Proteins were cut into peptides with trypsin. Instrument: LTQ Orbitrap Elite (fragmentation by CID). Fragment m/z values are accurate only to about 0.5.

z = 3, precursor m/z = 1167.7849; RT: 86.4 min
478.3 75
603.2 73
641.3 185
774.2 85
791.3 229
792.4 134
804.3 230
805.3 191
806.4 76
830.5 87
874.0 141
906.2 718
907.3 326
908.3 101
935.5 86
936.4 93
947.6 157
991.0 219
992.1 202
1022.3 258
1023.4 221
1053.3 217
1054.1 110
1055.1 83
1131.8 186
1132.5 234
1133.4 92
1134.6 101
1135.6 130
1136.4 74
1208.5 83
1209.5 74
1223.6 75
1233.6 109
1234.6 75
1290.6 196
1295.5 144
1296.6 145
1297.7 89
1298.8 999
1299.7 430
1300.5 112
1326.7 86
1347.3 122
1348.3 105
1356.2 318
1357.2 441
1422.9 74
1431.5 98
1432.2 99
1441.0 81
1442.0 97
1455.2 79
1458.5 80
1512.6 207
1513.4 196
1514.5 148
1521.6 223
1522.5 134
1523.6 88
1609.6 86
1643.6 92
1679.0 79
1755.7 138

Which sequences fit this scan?
TC[Carbamidomethyl]AC[Carbamidomethyl]QGLDPETC[Carbamidomethyl]GASFSFGC[Carbamidomethyl]SWSMYYNGC[Carbamidomethyl]K 99%

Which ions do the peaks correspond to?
{"y4": 478.3, "y5": 641.3, "y6": 804.3, "y7": 935.5, "y8": 1022.3, "y9": 1208.5, "y10": 1295.5, "y12": 1512.6, "y13^2+": 830.5, "y14^2+": 874.0, "y15^2+": 947.6, "y16^2+": 991.0, "y22^2+": 1298.8, "y23^2+": 1356.2, "y25^2+": 1441.0, "b7": 791.3, "b8": 906.2, "b10": 1132.5, "b11": 1233.6, "b14": 1521.6, "b16": 1755.7, "b25^2+": 1431.5, "y25-H2O^2+": 1432.2, "b5-H2O": 603.2, "b7-NH3": 774.2, "b7 M+1": 792.4, "b8 M+1": 907.3, "b10 M+1": 1133.4, "y9 M+1": 1209.5, "b11 M+1": 1234.6, "y10 M+1": 1296.6, "y12 M+1": 1513.4, "b14 M+1": 1522.5}

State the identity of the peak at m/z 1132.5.
For m/z 1132.5, the assignment is b10: the first 10 residues (TCACQGLDPE), charge 1+.

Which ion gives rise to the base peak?
That peak, m/z 1298.8, is y22^2+: the last 22 residues (PETCGASFSFGCSWSMYYNGCK), charge 2+.

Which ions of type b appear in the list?
b7, b8, b10, b11, b14, b16 and b25.